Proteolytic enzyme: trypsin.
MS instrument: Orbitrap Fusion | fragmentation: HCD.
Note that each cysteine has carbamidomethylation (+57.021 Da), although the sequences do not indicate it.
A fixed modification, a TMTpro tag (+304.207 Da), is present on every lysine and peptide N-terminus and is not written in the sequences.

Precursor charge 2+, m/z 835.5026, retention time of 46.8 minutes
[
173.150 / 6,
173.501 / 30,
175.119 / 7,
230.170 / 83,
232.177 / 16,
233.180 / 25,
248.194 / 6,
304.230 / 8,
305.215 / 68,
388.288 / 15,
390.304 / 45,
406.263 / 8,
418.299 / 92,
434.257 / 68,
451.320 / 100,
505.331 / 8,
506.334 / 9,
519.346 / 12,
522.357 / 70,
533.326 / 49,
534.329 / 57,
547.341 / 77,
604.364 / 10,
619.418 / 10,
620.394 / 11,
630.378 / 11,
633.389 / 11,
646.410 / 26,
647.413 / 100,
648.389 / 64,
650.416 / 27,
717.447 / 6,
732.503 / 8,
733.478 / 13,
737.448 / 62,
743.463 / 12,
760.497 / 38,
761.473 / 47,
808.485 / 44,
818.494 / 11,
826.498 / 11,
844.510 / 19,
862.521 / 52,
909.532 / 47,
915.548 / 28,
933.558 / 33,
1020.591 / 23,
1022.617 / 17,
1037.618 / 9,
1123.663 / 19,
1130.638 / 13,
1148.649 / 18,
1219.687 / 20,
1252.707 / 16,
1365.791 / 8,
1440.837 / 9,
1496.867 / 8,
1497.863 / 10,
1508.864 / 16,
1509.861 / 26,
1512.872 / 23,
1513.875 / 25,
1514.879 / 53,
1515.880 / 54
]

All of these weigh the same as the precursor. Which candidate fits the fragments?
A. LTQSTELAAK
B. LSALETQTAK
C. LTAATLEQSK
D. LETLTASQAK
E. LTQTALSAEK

Option D: LETLTASQAK. b and y ions with a match: 8 for A, 8 for B, 5 for C, 18 for D and 6 for E.

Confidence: confident, 99%
Peak labels: y1 (451.320) | y2 (522.357) | y3 (650.416) | y4 (737.448) | y5 (808.485) | y6 (909.532) | y7 (1022.617) | y8 (1123.663) | y9 (1252.707) | b1 (418.299) | b2 (547.341) | b3 (648.389) | b4 (761.473) | b5 (862.521) | b6 (933.558) | b7 (1020.591) | b8 (1148.649) | b9 (1219.687) | y2-NH3 (505.331) | y3-NH3 (633.389) | b3-H2O (630.378) | b4-H2O (743.463) | b5-H2O (844.510) | b6-H2O (915.548) | b8-H2O (1130.638) | a1 (390.304) | a2 (519.346) | a3 (620.394) | a4 (733.478) | prec-H2O++ (826.498) | tag ion (305.215)